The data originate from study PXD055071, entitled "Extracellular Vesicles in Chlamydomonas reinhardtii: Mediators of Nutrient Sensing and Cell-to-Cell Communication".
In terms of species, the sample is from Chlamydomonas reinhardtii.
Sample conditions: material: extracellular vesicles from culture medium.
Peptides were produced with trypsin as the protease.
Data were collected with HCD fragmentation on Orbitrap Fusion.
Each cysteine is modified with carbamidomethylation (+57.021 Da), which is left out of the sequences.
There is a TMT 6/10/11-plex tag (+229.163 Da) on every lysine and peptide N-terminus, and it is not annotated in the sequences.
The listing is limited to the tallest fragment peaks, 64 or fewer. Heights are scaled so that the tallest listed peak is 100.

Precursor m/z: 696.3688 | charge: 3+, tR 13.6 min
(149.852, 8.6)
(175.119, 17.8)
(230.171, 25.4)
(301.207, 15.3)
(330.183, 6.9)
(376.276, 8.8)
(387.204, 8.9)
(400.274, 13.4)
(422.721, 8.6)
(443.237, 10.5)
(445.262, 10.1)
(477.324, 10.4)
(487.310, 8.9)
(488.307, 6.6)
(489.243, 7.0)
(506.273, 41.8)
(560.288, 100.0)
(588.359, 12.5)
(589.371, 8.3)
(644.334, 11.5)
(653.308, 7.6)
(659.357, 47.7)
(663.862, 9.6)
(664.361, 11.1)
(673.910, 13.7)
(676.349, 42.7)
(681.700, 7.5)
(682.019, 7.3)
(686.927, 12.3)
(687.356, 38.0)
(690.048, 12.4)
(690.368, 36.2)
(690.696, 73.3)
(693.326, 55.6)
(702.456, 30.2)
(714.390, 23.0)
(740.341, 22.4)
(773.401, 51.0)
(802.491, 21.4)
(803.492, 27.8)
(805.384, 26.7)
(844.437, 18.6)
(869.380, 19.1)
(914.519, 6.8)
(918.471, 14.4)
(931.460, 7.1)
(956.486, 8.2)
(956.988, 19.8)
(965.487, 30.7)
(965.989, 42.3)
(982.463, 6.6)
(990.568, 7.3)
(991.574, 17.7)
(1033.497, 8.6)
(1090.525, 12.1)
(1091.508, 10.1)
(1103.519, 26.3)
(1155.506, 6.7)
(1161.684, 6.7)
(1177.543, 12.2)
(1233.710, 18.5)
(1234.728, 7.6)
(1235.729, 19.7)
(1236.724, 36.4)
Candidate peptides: unassigned
Measured neutral mass: 2086.085 Da